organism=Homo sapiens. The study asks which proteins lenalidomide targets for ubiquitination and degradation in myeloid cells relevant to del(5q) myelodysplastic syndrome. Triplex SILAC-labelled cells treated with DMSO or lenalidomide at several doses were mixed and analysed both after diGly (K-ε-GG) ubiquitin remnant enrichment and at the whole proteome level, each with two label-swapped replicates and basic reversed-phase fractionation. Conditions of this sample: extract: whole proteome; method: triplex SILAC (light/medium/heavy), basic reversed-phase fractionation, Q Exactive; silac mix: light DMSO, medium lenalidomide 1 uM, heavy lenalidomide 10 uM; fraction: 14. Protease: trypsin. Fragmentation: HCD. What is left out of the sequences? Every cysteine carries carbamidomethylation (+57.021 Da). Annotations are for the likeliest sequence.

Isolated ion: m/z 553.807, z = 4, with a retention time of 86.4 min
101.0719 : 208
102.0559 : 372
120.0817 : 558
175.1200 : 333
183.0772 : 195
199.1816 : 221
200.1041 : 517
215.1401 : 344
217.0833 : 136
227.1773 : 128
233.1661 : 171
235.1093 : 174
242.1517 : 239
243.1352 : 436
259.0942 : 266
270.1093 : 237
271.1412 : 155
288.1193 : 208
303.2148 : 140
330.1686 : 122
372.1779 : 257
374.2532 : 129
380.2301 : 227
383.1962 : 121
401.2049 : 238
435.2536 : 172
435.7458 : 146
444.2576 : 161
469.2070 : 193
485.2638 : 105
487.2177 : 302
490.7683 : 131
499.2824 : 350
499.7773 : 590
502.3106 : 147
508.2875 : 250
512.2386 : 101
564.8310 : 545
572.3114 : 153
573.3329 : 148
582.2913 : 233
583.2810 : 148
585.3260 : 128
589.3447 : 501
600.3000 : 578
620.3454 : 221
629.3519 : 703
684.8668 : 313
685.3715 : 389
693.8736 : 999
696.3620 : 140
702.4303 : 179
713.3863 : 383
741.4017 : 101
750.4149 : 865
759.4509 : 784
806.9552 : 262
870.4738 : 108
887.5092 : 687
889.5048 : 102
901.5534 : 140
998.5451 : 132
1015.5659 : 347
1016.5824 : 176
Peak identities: 175.1200 y1, 303.2148 y2, 374.2532 y3, 502.3106 y4, 589.3447 y5, 702.4303 y6, 759.4509 y7, 380.2301 y7++, 887.5092 y8, 444.2576 y8++, 1015.5659 y9, 508.2875 y9++, 564.8310 y10++, 629.3519 y11++, 693.8736 y12++, 750.4149 y13++, 806.9552 y14++, 200.1041 b2, 271.1412 b3, 487.2177 b5, 600.3000 b6, 713.3863 b7, 435.2536 y8-H2O++, 435.7458 y8-NH3++, 998.5451 y9-NH3, 499.2824 y9-H2O++, 499.7773 y9-NH3++, 620.3454 y11-H2O++, 684.8668 y12-H2O++, 183.0772 b2-NH3, 469.2070 b5-H2O, 582.2913 b6-H2O, 696.3620 b7-NH3, 199.1816 int IL-CO, 215.1401 int EI-CO, 217.0833 int SE, 227.1773 int IL, 242.1517 int LQ, 243.1352 int EI, 259.0942 int EE, 270.1093 int ASE-H2O, 288.1193 int ASE, 330.1686 int SEI, 372.1779 int LEE, 401.2049 int ASEI, 485.2638 int LLEE, 101.0719 immonium Q, 102.0559 immonium E, 685.3715 y12-H2O++ M+1
Likeliest peptide: AQASEILLEELQQGLSQAKR
Posterior probability: 0.99
Explained intensity: 87%
Protein match: Rab GTPase-binding effector protein 1 (RABEP1, Q15276)
Measured neutral mass: 2211.199 Da